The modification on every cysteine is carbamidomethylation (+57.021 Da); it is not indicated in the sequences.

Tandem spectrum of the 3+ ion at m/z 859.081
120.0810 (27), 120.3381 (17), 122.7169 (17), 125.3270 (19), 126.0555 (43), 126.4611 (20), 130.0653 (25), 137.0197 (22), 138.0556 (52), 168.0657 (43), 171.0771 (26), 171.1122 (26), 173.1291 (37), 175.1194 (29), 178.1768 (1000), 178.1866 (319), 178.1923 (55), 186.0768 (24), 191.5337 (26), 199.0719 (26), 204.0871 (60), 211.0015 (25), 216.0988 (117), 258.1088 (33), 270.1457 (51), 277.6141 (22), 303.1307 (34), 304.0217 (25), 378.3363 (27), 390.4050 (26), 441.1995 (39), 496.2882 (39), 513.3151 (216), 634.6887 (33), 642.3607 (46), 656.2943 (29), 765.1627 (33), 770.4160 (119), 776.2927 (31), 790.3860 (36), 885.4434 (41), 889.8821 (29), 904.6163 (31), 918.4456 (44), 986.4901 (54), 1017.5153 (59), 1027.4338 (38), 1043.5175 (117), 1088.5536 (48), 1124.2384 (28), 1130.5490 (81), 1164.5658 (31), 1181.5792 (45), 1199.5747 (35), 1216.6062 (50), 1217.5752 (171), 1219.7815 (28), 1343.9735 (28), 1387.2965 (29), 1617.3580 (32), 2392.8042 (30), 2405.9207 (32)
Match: TNSPDLDSQSLSLSSGTDQEPLQR
Chance of being right: 0.90
Mods: none | Formula: C104H171N31O45 | Theoretical neutral mass: 2574.2045 Da | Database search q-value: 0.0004 | From protein: Actin-binding LIM protein 2 (Ablim2, Q8BL65) | Order not shown by the fragments: T1-N2, P4-L13, P21-Q23
Identified fragments:
- y4, 513.3151
- y11, 1217.5752
- y6, 770.4160
- b2, 216.0988
- y9, 1043.5175
- y10, 1130.5490
- y8, 986.4901
- y5, 642.3607
- y7, 885.4434
- y4-NH3, 496.2882
- PDLD internal, 441.1995
- b10-H2O, 1027.4338
- y11-H2O, 1199.5747
- b3, 303.1307
- PDLDSQ internal, 656.2943
- y1, 175.1194
- b2-NH3, 199.0719

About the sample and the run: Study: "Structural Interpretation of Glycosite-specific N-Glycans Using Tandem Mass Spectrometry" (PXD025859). The study develops StrucGP, an algorithm for interpreting site-specific N-glycan structures on intact glycopeptides from tandem mass spectra. Intact glycopeptides from mouse brain, Drosophila cells and a mixture of four standard glycoproteins were analysed, using different combinations of desalting and enrichment columns and exoglycosidase digestions (sialidase, fucosidase, hexosaminidase, galactosidase) to validate the structure assignments. Recorded for this sample: organism: Mus musculus; material: brain; treatment: fucosidase. Enzyme used for proteolysis: trypsin. Acquired on Orbitrap Fusion Lumos with HCD.